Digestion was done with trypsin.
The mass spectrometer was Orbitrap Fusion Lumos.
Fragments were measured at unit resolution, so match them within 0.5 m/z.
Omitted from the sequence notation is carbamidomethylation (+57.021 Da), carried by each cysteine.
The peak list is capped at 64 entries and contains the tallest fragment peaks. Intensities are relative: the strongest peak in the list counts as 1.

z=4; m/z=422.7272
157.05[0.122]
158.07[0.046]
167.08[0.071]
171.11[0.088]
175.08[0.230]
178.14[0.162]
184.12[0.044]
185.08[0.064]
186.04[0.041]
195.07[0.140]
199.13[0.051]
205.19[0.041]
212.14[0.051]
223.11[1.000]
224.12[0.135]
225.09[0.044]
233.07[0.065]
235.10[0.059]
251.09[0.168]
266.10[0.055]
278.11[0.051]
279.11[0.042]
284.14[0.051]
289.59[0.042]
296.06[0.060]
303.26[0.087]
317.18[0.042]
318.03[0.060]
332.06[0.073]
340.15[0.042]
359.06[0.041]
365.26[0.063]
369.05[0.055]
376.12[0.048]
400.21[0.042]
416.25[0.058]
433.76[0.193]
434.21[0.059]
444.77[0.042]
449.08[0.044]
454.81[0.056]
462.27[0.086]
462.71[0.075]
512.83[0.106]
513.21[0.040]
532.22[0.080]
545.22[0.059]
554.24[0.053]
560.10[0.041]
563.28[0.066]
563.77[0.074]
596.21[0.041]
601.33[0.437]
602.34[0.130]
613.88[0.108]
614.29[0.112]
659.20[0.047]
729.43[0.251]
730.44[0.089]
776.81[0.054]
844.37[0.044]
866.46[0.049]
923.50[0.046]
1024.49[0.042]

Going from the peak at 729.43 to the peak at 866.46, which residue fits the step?
The observed gap, 137.03, agrees with the residue mass of histidine (H), 137.06.

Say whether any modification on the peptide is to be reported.
No reportable modification.

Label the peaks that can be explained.
175.08 [y1 +R], 303.26 [y2 +K], 416.25 [y3 +I], 601.33 [y5 +GQ], 729.43 [y6 +K], 866.46 [y7 +H], 433.76 [y7++], 923.50 [y8 +G], 512.83 [y9++ +T], 614.29 [y11++ +TT], 251.09 [b2 +SY], 157.05 [y1-H2O], 233.07 [b2-H2O], 545.22 [b5-H2O], 223.11 [a2], 462.27 [b4 or y8++], 602.34 [y5 M+1], 730.44 [y6 M+1]

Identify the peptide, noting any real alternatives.
SYNPTTTGHKGQIKR
Probability: 0.99

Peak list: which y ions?
y1, y2, y3, y5, y6, y7, y8, y9 and y11.

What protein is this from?
Acetolactate synthase isozyme 3 large subunit (ilvI, P00893), residues 184 to 198.

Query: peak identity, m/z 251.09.
m/z 251.09 is identified as b2, representing the first 2 residues (SY), charge 1+.